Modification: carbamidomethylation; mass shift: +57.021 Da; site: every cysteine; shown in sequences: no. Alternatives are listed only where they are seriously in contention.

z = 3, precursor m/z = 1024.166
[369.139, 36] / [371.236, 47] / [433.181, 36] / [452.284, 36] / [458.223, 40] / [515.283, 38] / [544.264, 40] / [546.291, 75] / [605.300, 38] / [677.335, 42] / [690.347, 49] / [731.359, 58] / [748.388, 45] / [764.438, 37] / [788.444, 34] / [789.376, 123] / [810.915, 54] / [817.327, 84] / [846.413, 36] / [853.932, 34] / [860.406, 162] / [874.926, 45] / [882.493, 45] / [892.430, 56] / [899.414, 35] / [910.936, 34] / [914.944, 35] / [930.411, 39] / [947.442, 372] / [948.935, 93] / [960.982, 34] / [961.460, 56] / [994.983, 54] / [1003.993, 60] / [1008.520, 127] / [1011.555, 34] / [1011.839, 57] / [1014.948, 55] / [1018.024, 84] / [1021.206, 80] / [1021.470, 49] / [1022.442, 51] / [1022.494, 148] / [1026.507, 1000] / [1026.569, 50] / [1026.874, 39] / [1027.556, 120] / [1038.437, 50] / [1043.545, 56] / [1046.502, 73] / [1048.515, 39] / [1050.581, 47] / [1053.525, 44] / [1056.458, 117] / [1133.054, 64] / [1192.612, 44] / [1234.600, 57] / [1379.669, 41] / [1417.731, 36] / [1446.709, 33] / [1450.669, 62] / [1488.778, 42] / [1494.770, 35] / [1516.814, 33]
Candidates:
1. TVSNDANDPAAPLIQISETSVSADQEELR - 0.90
PTMs: none
Intensity explained: 29%
Bond coverage: 11 of 28
Measured neutral mass: 3069.476 Da
Stretches of unproven order: T1-D8, P9-A10, P12-I14, Q15-I16, S17-E18, T19-S20, D24-Q25, E26-R29
Fragment assignments:
y4: 546.291
y6: 789.376
y7: 860.406
y8: 947.442
y9: 1046.502
y11: 1234.600
y13: 1450.669
y15²⁺: 846.413
y19²⁺: 1043.545
b8: 817.327
b11: 1056.458
b14: 1379.669
y8-NH3: 930.411
b11-H2O: 1038.437
internal PLIQ: 452.284
internal QISE: 458.223

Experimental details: This one is from Arabidopsis thaliana. Sample details: extract: IgG bead affinity purification, in-gel tryptic digest. Enzyme: trypsin. The measurements were made on maXis.